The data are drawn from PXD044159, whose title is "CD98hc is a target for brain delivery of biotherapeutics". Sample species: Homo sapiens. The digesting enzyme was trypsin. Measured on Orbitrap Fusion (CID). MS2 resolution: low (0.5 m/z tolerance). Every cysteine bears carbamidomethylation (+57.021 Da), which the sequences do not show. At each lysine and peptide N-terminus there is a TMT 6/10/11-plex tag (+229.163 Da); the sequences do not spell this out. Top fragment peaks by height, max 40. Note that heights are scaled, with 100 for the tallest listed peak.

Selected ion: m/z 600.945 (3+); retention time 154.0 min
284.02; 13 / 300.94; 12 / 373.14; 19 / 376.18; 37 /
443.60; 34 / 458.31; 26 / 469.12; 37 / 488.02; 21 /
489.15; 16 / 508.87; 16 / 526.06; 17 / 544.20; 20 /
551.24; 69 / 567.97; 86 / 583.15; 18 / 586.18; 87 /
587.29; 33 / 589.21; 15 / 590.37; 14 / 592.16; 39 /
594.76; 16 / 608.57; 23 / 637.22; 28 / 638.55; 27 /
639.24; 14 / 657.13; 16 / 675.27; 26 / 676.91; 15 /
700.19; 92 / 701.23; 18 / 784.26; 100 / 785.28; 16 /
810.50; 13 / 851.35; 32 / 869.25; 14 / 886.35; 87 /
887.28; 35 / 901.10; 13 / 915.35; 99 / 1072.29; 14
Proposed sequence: DYEFMWNPHLGY, firm, 99%
Elemental formula: C83[13C]4H114N17[15N]O22S | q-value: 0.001 | From protein: Creatine kinase B-type (CKB, P12277) | Protein's organism: Homo sapiens | Order taken from the database: D1-E3, H9-G11
Annotated peaks: {"489.15": "y4", "586.18": "y5", "700.19": "y6", "886.35": "y7", "443.60": "y7^2+", "583.15": "y9^2+", "637.22": "b3", "784.26": "b4", "915.35": "b5", "458.31": "b5^2+", "551.24": "b6^2+", "608.57": "b7^2+", "657.13": "b8^2+", "810.50": "b11^2+", "587.29": "y5 isotope", "701.23": "y6 isotope", "785.28": "b4 isotope", "887.28": "y7 isotope"}